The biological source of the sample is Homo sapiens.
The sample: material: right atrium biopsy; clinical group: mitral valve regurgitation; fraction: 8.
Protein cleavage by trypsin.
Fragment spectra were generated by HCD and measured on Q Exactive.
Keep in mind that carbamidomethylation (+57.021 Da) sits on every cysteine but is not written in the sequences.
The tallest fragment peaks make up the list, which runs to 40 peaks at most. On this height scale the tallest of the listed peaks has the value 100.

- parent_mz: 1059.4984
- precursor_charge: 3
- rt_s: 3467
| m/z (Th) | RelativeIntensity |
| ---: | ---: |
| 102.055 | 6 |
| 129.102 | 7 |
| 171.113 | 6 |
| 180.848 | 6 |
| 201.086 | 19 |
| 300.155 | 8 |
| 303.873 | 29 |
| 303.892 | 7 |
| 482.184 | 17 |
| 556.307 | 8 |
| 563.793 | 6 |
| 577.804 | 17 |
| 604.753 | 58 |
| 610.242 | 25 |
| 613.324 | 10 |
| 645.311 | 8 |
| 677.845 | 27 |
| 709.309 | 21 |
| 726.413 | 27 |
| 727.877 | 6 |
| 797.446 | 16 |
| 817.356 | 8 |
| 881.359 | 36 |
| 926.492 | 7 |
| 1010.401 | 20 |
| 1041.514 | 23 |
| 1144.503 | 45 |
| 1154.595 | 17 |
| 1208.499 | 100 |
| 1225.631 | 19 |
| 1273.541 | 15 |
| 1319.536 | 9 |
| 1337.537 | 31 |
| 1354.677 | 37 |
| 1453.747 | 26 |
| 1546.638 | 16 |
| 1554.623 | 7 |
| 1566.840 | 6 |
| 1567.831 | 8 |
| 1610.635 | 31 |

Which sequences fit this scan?
KNLAEAVAEDLAEVLGSEEPTEGDVQCM[Oxidation]R
Confidence: 99%

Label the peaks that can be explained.
102.06 = E immonium, 171.11 = int. AV, 201.09 = int. AE, 300.16 = int. EAV, 482.18 = y3, 556.31 = b5, 577.80 = b11^2, 604.75 = y10^2, 610.24 = y4, 613.32 = b12^2, 645.31 = y5-64, 677.85 = b13^2, 709.31 = y5, 726.41 = b7, 797.45 = b8, 817.36 = y7-64, 881.36 = y7, 926.49 = b9, 1010.40 = y8, 1041.51 = b10, 1144.50 = y10-64, 1154.60 = b11, 1208.50 = y10, 1225.63 = b12, 1273.54 = y11-64, 1319.54 = y11-18, 1337.54 = y11, 1354.68 = b13, 1453.75 = b14, 1546.64 = y14-64, 1566.84 = b15, 1567.83 = b15 iso1, 1610.64 = y14

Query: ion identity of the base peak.
That peak, m/z 1208.499, is y10: the last 10 residues (PTEGDVQCMR), charge 1+.

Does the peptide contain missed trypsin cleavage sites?
Cleavage was missed after K1, for a total of 1.